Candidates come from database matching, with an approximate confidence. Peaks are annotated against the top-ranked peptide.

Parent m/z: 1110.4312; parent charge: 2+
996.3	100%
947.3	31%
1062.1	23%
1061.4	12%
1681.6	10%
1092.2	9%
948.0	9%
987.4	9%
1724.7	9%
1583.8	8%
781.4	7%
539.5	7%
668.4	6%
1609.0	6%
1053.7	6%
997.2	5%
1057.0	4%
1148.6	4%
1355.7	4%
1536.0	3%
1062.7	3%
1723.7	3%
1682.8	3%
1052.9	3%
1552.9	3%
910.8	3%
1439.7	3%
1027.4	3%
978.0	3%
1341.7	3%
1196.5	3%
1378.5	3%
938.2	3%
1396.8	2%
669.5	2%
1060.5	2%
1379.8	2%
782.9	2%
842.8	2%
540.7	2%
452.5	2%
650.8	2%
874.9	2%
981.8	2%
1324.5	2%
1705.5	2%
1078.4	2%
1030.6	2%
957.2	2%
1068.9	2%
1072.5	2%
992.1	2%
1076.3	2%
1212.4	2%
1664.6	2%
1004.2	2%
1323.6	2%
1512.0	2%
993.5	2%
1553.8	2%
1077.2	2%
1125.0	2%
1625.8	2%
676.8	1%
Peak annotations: 452.5: y4 | 539.5: y5 | 540.7: y5 M+1 | 668.4: y6 | 669.5: y6 M+1 | 781.4: y7 | 947.3: y18-H3PO4^2+ or y17^2+ | 996.3: y18^2+ | 1052.9: y19^2+ | 1061.4: precursor-H3PO4^2+ | 1148.6: y10 | 1212.4: b12-H3PO4 | 1341.7: b13-H3PO4 | 1378.5: y12 | 1439.7: b13 | 1583.8: b15-H3PO4 | 1625.8: y15-H3PO4 | 1664.6: b15-NH3 | 1681.6: b15 | 1723.7: y15
Putative peptide: DNPGLDDDDDS[+79.9663]AELESGTFK (prob. 0.99)
Mods: phosphorylation on S11; Chemical formula: C87H131N22O44P; Theoretical neutral mass: 2218.8427 Da; Precursor error: +2.3 ppm; Share of listed intensity explained: 58%; Residues the ladder does not order: P3-L5, S11-E13, G17-K20

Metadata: Species of origin: Arabidopsis thaliana. Sample conditions: strain: Columbia-0; genotype: wild type; time: 10 d growth, 5 min treatment; medium: modified Murashige and Skoog liquid medium with 1% sucrose; extract: soluble fraction, phosphopeptides enriched by TiO2; fraction: SCX fraction 4. MS/MS acquired on LTQ Orbitrap. Fragment m/z values are accurate only to about 0.5.